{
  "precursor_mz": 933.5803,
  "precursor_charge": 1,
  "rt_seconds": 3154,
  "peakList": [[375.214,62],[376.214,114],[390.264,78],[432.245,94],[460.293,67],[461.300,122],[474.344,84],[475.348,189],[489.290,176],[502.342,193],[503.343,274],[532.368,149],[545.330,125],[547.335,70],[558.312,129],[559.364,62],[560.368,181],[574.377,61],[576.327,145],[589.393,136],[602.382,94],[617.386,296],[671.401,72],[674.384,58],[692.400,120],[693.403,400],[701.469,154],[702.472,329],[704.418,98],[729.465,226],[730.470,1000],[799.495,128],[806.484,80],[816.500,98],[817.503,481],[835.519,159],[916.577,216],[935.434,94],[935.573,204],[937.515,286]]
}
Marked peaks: b7 729.465 | b4 502.342 | a7 701.469 | y6 545.330 | y7 692.400 | b8 816.500 | y5 432.245 | a4 474.344 | b5 559.364 | y7-18 674.384
Sequence: KIFLGGLSV
Match confidence: 98%
Theoretical neutral mass: 932.5695 Da; Mass error: +3.8 ppm; Matched intensity: 17%; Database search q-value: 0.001; Protein: Mucin-6 (MUC6, Q6W4X9); Order not shown by the fragments: K1-I2, G6-L7

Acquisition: Sample: Homo sapiens. The sample: material: pancreatic islets; clinical group: non-diabetic donor; treatment: none (untreated); extract: HLA class I-bound peptides (W6/32 immunoprecipitation). These peptides were analyzed without prior protease digestion. Instrument | timsTOF SCP.